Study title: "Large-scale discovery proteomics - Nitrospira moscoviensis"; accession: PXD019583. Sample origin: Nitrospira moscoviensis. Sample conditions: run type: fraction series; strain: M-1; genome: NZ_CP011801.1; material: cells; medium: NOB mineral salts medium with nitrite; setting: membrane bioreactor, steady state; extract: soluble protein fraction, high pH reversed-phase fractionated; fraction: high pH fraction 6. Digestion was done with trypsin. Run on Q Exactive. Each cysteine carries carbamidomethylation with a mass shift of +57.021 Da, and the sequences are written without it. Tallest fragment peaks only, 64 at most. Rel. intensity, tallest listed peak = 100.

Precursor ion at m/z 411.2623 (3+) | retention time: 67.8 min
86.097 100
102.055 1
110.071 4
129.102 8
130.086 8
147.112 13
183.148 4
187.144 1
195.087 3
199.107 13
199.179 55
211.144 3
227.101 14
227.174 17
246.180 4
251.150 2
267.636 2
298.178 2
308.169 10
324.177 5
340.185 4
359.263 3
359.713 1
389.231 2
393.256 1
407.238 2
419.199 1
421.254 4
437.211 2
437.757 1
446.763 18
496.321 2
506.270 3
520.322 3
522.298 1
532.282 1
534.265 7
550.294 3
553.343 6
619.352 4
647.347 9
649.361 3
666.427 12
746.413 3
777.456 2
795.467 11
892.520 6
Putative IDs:
1. LILPELGHLVK 99%
Modifications: none
Chemical formula: C59H102N14O14
Error: -4.0 ppm
Matched intensity: 91%
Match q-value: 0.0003
Protein's organism: Nitrospira moscoviensis
Order not fixed by the main ion series: none
Peak identities: [(86.10, "imm(L/I)"), (102.06, "imm(E)"), (110.07, "imm(H)"), (129.10, "y(1)-18"), (130.09, "y(1)-17"), (147.11, "y(1)"), (183.15, "internal-LP-28"), (195.09, "internal-GH"), (199.11, "internal-PE-28"), (199.18, "a(2)"), (211.14, "internal-LP"), (227.10, "internal-PE"), (227.17, "b(2)"), (246.18, "y(2)"), (251.15, "internal-HL"), (298.18, "y(8)(3+)"), (308.17, "internal-LGH"), (340.19, "internal-LPE"), (359.26, "y(3)"), (389.23, "y(7)-18(2+)"), (407.24, "internal-GHLV"), (421.25, "internal-LGHL"), (437.21, "internal-ELGH"), (437.76, "y(8)-18(2+)"), (446.76, "y(8)(2+)"), (496.32, "y(4)"), (534.27, "internal-PELGH"), (553.34, "y(5)"), (647.35, "internal-PELGHL"), (666.43, "y(6)"), (777.46, "y(7)-18"), (795.47, "y(7)"), (892.52, "y(8)")]